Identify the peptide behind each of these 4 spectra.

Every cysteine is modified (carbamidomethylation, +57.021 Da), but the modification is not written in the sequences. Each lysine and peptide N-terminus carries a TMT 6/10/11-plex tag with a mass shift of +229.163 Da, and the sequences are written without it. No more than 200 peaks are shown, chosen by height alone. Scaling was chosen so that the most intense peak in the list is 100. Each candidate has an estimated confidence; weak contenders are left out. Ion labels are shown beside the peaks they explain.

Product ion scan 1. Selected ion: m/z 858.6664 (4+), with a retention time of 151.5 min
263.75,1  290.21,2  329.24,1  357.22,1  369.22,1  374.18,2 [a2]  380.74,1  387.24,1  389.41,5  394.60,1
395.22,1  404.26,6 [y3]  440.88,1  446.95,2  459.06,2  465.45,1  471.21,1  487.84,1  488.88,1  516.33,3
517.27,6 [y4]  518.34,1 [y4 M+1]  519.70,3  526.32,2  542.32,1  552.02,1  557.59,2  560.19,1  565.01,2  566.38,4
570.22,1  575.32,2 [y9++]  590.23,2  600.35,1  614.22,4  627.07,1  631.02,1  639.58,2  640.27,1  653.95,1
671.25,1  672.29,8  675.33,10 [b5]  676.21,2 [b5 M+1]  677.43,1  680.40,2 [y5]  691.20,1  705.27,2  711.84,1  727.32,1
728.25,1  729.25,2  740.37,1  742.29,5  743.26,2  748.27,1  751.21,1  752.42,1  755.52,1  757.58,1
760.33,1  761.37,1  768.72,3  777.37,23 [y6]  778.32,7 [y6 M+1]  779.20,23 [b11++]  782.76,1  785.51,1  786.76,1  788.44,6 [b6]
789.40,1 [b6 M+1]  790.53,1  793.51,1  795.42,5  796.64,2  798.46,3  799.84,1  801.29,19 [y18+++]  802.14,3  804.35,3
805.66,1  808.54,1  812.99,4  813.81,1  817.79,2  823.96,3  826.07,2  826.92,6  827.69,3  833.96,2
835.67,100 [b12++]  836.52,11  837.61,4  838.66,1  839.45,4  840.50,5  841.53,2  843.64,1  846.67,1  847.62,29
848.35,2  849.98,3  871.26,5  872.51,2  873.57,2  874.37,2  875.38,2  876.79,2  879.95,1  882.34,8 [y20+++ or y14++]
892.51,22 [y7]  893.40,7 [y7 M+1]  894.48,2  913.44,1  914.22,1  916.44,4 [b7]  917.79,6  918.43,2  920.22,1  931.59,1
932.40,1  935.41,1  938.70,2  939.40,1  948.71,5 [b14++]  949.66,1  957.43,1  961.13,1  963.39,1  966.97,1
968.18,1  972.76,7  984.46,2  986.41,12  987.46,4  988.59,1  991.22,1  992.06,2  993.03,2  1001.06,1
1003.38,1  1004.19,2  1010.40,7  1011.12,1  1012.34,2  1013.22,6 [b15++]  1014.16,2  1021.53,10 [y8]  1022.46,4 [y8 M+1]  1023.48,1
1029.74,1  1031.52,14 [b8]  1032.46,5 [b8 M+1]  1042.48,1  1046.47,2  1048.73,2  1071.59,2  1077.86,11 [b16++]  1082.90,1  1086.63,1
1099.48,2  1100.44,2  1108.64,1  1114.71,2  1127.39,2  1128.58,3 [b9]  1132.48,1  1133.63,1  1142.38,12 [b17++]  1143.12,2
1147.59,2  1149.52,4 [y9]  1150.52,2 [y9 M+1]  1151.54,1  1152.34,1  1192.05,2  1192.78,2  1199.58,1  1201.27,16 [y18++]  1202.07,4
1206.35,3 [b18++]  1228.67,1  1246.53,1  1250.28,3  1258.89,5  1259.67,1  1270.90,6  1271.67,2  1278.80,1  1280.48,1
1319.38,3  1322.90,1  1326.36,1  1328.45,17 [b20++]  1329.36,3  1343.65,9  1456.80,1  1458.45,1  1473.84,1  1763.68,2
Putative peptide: GDGTDLQDPAKIPEEEEQEDPYLNDR, confident, 99%
Calculated mass: 3430.6418 Da; Explained intensity: 50%; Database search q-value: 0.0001

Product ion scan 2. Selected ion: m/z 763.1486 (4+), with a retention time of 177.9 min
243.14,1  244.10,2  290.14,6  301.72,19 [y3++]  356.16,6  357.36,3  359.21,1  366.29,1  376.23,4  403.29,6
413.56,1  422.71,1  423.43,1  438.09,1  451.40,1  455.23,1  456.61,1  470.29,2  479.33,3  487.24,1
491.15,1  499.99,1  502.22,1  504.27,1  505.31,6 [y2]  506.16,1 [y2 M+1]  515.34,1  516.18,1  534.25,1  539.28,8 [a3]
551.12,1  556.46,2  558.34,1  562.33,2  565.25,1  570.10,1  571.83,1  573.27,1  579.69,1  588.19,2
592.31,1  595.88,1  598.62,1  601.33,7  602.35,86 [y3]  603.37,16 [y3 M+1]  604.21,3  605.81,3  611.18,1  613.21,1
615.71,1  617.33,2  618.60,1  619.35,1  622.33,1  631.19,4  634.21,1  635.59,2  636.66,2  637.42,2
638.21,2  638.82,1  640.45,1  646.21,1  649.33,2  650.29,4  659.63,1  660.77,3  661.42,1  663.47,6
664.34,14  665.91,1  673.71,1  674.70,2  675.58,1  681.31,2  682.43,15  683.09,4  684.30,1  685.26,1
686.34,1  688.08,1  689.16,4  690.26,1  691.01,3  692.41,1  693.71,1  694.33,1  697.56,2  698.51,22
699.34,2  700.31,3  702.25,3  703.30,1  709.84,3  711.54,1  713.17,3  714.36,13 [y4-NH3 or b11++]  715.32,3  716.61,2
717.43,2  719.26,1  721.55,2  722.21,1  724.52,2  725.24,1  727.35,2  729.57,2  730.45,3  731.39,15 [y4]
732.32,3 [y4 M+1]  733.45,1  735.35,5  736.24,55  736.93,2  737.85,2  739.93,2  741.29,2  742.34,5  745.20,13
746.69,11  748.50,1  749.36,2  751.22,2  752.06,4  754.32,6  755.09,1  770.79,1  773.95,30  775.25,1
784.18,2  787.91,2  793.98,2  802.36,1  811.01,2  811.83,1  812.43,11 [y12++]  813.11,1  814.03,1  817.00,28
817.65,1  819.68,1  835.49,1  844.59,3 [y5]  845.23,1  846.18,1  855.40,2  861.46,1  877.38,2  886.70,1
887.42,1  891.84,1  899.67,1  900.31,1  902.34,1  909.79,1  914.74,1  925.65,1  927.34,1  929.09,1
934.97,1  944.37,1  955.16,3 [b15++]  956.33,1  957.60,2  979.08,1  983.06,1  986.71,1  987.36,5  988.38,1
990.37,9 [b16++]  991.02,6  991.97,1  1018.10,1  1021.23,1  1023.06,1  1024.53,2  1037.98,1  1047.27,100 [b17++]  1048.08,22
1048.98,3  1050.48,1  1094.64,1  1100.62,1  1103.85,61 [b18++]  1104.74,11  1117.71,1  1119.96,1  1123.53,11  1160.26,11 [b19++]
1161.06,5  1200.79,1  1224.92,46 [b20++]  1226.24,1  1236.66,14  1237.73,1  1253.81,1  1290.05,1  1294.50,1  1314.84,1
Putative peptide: SSYATCVLVSEEDTHAIIIEPEK, confident, 99%
Calculated mass: 3048.5731 Da; Explained intensity: 43%; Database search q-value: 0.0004

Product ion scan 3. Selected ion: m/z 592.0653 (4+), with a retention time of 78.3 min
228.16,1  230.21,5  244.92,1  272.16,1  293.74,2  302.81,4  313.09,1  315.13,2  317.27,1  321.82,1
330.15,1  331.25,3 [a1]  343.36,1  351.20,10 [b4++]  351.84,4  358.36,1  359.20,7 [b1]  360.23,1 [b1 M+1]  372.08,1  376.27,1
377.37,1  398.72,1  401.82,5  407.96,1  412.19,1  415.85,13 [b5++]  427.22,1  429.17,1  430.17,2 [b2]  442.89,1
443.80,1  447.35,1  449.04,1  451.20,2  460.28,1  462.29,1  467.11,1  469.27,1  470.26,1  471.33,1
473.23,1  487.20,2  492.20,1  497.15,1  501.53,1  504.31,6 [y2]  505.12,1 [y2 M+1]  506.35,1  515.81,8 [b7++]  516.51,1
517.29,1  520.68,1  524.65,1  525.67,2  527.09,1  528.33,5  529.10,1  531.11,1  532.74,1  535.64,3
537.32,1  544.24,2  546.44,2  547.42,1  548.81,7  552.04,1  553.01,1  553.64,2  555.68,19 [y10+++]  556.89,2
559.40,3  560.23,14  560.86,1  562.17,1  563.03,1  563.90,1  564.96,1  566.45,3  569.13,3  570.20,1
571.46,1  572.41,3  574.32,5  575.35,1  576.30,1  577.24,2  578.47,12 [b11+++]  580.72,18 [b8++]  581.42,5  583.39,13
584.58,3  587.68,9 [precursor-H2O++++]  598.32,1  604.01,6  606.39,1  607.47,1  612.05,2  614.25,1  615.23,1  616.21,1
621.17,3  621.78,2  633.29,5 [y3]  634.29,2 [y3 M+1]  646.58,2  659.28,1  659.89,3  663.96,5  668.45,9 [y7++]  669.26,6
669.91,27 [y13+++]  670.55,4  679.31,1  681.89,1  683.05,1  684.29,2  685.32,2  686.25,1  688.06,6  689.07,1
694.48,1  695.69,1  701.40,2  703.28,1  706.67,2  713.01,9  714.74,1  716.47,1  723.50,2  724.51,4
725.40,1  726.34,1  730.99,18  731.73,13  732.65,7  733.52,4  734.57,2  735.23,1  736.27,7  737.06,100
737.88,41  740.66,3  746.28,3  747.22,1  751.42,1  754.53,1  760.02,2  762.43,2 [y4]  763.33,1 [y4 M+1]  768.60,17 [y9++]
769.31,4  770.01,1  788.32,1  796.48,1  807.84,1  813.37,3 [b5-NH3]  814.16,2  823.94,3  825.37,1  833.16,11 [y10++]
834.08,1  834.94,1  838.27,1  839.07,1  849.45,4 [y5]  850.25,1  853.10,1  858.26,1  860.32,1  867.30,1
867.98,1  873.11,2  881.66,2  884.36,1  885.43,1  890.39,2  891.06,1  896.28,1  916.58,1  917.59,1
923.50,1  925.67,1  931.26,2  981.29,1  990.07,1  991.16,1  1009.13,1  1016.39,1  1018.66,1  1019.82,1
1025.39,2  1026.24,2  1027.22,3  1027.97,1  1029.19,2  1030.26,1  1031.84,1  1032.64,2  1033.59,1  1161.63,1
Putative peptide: EARDEAEEKSEEKQ, confident, 99%
Calculated mass: 2364.2377 Da; Explained intensity: 28%; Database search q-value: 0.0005

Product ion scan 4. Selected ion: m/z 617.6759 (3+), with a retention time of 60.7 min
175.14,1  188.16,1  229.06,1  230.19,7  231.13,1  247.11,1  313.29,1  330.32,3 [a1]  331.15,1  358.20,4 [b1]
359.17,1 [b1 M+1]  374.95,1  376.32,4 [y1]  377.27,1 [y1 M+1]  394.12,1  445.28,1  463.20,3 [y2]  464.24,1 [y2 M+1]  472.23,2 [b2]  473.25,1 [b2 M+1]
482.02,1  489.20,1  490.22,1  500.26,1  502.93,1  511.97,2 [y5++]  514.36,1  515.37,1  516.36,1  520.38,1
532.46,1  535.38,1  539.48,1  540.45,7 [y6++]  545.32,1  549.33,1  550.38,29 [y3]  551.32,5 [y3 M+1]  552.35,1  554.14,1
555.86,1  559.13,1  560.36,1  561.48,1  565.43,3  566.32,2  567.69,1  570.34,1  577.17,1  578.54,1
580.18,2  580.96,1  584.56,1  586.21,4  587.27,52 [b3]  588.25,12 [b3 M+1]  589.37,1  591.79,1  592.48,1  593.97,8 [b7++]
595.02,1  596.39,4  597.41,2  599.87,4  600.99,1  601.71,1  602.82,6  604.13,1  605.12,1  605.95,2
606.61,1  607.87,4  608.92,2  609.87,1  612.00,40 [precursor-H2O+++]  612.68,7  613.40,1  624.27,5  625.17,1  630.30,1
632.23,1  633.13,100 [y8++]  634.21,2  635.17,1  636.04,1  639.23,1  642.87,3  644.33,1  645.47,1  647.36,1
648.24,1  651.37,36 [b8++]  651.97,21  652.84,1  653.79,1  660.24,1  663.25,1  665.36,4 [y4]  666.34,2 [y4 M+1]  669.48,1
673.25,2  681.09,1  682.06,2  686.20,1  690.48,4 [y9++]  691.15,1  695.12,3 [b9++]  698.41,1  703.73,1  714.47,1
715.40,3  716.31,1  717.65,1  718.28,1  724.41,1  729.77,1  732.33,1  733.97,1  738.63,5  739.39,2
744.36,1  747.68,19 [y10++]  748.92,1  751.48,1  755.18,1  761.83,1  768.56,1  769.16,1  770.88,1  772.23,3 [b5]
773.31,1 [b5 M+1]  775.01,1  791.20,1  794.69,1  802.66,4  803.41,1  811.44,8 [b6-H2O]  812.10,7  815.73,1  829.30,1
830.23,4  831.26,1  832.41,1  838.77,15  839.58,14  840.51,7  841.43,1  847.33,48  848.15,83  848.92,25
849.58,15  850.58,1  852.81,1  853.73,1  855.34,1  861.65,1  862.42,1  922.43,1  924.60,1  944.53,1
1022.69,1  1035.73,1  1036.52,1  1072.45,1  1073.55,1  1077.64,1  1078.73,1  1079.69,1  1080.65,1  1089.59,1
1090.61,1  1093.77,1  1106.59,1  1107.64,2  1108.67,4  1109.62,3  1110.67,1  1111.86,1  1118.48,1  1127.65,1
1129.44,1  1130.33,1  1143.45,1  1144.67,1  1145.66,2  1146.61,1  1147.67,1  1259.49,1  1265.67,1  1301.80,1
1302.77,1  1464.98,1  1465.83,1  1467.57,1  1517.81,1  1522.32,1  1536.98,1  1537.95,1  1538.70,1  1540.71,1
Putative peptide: QNDGQGKDSSK, confident, 99%
Calculated mass: 1850.0102 Da; Explained intensity: 46%; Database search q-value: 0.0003

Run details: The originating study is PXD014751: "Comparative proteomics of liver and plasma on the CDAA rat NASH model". The material is from Rattus norvegicus. The protease used was trypsin. Instrument: Orbitrap Fusion Lumos, CID. The fragment scans are low resolution (about ±0.5 m/z).